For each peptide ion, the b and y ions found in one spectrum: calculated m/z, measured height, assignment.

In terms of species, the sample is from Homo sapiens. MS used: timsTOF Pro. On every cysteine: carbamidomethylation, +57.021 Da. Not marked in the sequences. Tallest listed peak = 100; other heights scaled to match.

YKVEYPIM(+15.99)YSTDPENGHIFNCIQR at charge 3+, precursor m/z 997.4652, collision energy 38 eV
```
391.234 : 70.2 b3
544.277 : 45.6 y8++
683.340 : 82.5 b5
690.335 : 55.3 y5
742.857 : 65.8 y12++
837.404 : 48.2 y6
950.488 : 19.3 y7
1106.001 : 70.2 y18++
1151.030 : 90.3 b19++
1154.528 : 100.0 y19++
1300.581 : 68.4 y21++
1350.115 : 60.5 y22++
1484.706 : 26.3 y12
```

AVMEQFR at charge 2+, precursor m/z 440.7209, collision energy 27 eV
```
450.246 : 59.1 y3
559.254 : 51.4 b5
579.289 : 82.9 y4
710.329 : 100.0 y5
809.397 : 40.9 y6
```

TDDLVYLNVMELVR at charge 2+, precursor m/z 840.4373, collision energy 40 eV
```
332.109 : 40.6 b3
516.314 : 42.6 y4
544.261 : 82.4 b5
647.354 : 54.7 y5
746.423 : 48.0 y6
860.466 : 100.0 y7
973.550 : 70.3 y8
1136.613 : 48.0 y9
1235.682 : 6.1 y10
```

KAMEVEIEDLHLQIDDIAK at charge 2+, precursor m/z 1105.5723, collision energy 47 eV
```
460.222 : 90.6 b4
561.288 : 100.0 y5
688.333 : 89.6 b6
801.417 : 54.7 b7
802.430 : 59.4 y7
930.460 : 29.2 b8
1052.573 : 79.2 y9
1280.684 : 89.6 y11
1295.630 : 42.5 b11
1649.857 : 66.0 b14
```

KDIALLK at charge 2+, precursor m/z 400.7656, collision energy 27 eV
```
244.129 : 27.7 b2
260.197 : 40.9 y2
373.281 : 71.8 y3
428.250 : 37.3 b4
444.318 : 39.6 y4
541.334 : 100.0 b5
654.419 : 50.4 b6
672.429 : 45.0 y6
```

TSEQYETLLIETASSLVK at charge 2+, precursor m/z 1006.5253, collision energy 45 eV
```
446.188 : 64.8 b4
446.297 : 98.1 y4
533.329 : 42.8 y5
604.366 : 39.0 y6
609.251 : 32.1 b5
705.414 : 35.8 y7
738.294 : 100.0 b6
834.457 : 56.0 y8
839.342 : 44.0 b7
947.541 : 40.9 y9
952.426 : 29.6 b8
1060.625 : 27.7 y10
1065.510 : 89.9 b9
1173.709 : 55.3 y11
1274.757 : 8.2 y12
1307.637 : 6.9 b11
1403.799 : 13.2 y13
1566.863 : 17.0 y14
```

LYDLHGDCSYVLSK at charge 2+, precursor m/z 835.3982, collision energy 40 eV
```
347.229 : 82.0 y3
446.297 : 59.7 y4
609.361 : 51.1 y5
642.325 : 37.4 b5
699.346 : 51.1 b6
856.423 : 56.8 y7
971.450 : 69.0 y8
974.404 : 100.0 b8
1061.436 : 33.1 b9
1165.531 : 68.4 y10
1224.499 : 54.0 b10
1436.651 : 30.9 b12
```

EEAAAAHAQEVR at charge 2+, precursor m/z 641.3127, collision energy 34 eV
```
259.092 : 65.3 b2
472.204 : 38.6 b5
531.289 : 96.0 y4
602.326 : 100.0 y5
680.300 : 37.8 b7
739.385 : 73.2 y6
751.337 : 66.9 b8
810.422 : 77.9 y7
881.459 : 41.7 y8
952.496 : 48.0 y9
```

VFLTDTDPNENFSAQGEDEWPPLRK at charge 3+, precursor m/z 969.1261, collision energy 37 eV
```
461.276 : 63.4 b4
513.351 : 54.2 y4
576.303 : 62.0 b5
585.301 : 59.9 y9++
610.404 : 82.4 y5
677.350 : 38.7 b6
792.377 : 28.9 b7
796.483 : 38.7 y6
887.431 : 100.0 y15++
1040.552 : 64.1 y8
1057.500 : 66.2 y18++
1115.014 : 39.4 y19++
1165.538 : 69.7 y20++
1169.595 : 64.1 y9
1223.051 : 35.9 y21++
1226.616 : 64.8 y10
1330.117 : 82.4 y23++
```

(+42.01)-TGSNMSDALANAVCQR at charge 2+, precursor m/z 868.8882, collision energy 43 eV
```
288.119 : 85.7 b3
303.178 : 52.2 y2
402.162 : 43.5 b4
463.208 : 22.4 y3
533.202 : 51.6 b5
562.277 : 79.5 y4
620.234 : 40.4 b6
633.314 : 83.3 y5
735.261 : 55.9 b7
747.357 : 93.8 y6
806.299 : 85.7 b8
818.394 : 100.0 y7
919.383 : 39.1 b9
931.478 : 52.8 y8
990.420 : 28.6 b10
1002.515 : 24.8 y9
1117.542 : 64.6 y10
1175.500 : 17.4 b12
1204.574 : 39.7 y11
1335.614 : 59.6 y12
```